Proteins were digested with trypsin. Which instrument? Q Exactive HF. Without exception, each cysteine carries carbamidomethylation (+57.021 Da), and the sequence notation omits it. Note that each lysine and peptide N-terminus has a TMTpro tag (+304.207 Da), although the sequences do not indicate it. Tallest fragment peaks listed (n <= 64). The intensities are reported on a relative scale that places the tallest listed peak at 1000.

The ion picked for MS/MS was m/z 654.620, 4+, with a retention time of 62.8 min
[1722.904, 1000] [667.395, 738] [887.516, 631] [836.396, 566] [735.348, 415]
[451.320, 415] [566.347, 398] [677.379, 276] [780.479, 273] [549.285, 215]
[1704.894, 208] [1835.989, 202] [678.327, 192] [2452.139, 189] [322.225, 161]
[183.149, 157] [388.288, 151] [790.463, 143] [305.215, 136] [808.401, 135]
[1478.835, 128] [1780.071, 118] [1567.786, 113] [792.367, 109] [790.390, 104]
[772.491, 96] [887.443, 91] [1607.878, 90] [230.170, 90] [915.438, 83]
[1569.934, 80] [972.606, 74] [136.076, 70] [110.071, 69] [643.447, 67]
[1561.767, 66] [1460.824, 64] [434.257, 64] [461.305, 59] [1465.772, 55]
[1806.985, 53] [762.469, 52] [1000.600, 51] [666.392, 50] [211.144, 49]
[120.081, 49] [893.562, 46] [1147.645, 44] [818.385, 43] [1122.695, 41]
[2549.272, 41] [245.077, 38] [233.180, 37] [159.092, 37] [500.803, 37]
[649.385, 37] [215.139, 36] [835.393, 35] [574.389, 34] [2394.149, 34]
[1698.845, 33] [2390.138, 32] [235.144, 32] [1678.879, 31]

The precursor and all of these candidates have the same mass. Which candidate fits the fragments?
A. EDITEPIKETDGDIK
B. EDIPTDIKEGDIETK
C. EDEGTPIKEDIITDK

The peptide is EDEGTPIKEDIITDK (C).

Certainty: secure
Peak identities:
m/z 183.15: int PI-CO
m/z 211.14: int PI
m/z 215.14: int IT
m/z 245.08: int DE
m/z 305.22: tag ion
m/z 434.26: b(1)+
m/z 451.32: y(1)+
m/z 549.29: b(2)+
m/z 566.35: y(2)+
m/z 643.45: int PIK
m/z 649.39: y(3)-H2O+
m/z 667.40: y(3)+
m/z 677.38: int KED
m/z 678.33: b(3)+
m/z 735.35: b(4)+
m/z 762.47: y(4)-H2O+
m/z 772.49: int PIKE
m/z 780.48: y(4)+
m/z 790.46: int IKED
m/z 808.40: a(5)+
m/z 818.39: b(5)-H2O+
m/z 836.40: b(5)+
m/z 887.52: int PIKED
m/z 893.56: y(5)+
m/z 915.44: b(6)-H2O+
m/z 1000.60: int PIKEDI
m/z 1460.82: b(8)-H2O+
m/z 1478.84: b(8)+
m/z 1569.93: y(8)+
m/z 1607.88: b(9)+
m/z 1704.89: b(10)-H2O+
m/z 1722.90: b(10)+
m/z 1780.07: y(10)+
m/z 1835.99: b(11)+